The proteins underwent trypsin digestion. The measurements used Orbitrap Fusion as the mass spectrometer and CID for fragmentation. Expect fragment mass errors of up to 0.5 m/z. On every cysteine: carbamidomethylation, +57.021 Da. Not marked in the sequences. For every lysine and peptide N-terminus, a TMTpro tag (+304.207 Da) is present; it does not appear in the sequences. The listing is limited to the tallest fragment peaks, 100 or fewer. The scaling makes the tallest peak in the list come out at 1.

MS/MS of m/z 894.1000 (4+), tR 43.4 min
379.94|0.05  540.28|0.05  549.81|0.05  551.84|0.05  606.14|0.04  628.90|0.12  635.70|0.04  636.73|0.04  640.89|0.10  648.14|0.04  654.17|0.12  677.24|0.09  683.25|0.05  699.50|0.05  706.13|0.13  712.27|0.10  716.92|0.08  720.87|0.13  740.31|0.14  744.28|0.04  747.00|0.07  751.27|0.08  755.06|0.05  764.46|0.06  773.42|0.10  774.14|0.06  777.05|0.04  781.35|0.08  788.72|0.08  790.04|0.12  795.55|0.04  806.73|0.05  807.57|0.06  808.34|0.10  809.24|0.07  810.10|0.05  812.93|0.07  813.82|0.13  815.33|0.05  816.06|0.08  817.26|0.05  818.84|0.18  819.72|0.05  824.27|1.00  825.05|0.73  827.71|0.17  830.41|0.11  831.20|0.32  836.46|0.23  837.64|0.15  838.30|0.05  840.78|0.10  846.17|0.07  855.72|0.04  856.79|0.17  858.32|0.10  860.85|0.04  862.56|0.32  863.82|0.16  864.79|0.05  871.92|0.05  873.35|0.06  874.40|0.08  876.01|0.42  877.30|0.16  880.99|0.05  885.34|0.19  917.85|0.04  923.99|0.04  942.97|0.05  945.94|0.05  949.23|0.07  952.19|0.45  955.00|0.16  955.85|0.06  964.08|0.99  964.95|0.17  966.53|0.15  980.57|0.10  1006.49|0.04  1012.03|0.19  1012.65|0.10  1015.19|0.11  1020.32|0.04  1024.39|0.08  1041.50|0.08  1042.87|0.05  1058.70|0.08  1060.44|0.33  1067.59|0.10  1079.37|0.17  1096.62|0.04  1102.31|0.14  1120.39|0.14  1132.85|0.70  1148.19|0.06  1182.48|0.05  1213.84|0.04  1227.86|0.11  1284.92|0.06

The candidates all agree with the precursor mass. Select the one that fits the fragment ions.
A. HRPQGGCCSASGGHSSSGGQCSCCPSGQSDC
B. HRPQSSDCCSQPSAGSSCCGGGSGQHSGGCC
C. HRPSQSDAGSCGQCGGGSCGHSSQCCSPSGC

Answer: B
The matched b and y ions number 8 for A, 38 for B and 10 for C.

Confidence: confident
Fragment assignments: y_5 at 540.28 | y_13++ at 640.89 | b_15+++ at 654.17 | y_6 at 677.24 | b_9++ at 716.92 | y_14++ at 720.87 | y_15++ at 764.46 | b_19+++ at 818.84 | b_11++ at 824.27 | y_17++ at 836.46 | b_21+++ at 856.79 | y_8 at 862.56 | y_18++ at 871.92 | b_22+++ at 876.01 | y_9 at 949.23 | b_14++ at 952.19 | y_20-H2O++ at 955.00 | y_20++ at 964.08 | b_25+++ at 966.53 | b_15++ or b_6-NH3 at 980.57 | y_10 at 1006.49 | b_16-H2O++ at 1015.19 | b_17-H2O++ at 1058.70 | b_28+++ at 1060.44 | b_17++ at 1067.59 | b_29+++ at 1079.37 | y_12-H2O at 1102.31 | y_12 at 1120.39 | b_30+++ at 1132.85 | b_19++ at 1227.86